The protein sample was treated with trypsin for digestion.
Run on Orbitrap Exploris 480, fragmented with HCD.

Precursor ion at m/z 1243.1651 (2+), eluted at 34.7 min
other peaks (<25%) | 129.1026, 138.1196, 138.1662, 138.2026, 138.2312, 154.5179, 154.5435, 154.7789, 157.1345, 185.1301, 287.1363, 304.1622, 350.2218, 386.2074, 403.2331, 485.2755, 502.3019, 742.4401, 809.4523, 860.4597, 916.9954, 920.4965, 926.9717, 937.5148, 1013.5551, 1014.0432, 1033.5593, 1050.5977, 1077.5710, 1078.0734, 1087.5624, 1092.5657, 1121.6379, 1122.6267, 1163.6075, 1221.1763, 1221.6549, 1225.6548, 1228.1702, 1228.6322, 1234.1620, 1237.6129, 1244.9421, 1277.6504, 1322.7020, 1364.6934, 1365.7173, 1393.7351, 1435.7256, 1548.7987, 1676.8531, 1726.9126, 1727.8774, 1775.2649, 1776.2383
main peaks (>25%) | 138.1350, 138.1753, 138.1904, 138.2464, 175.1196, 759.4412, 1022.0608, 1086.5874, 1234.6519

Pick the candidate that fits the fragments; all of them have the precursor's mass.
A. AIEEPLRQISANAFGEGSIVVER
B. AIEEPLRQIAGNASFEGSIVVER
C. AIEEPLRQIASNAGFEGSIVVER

C; AIEEPLRQIASNAGFEGSIVVER.

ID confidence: 99%
Peak annotations:
m/z 175.1196: y1
m/z 304.1622: y2
m/z 403.2331: y3
m/z 502.3019: y4
m/z 759.4412: y7
m/z 1092.5657: y10
m/z 1163.6075: y11
m/z 1277.6504: y12
m/z 1364.6934: y13
m/z 1435.7256: y14
m/z 1548.7987: y15
m/z 1676.8531: y16
m/z 916.9954: y17²⁺
m/z 1022.0608: y19²⁺
m/z 1086.5874: y20²⁺
m/z 185.1301: b2
m/z 809.4523: b7
m/z 937.5148: b8
m/z 1050.5977: b9
m/z 1121.6379: b10
m/z 1322.7020: b12
m/z 1393.7351: b13
m/z 287.1363: y2-NH3
m/z 386.2074: y3-NH3
m/z 485.2755: y4-NH3
m/z 1013.5551: y19-NH3²⁺
m/z 1077.5710: y20-H2O²⁺
m/z 1078.0734: y20-NH3²⁺
m/z 920.4965: b8-NH3
m/z 1033.5593: b9-NH3
m/z 926.9717: b18-H2O²⁺
m/z 157.1345: a2
m/z 1234.1620: precursor-H2O²⁺
m/z 1234.6519: precursor-NH3²⁺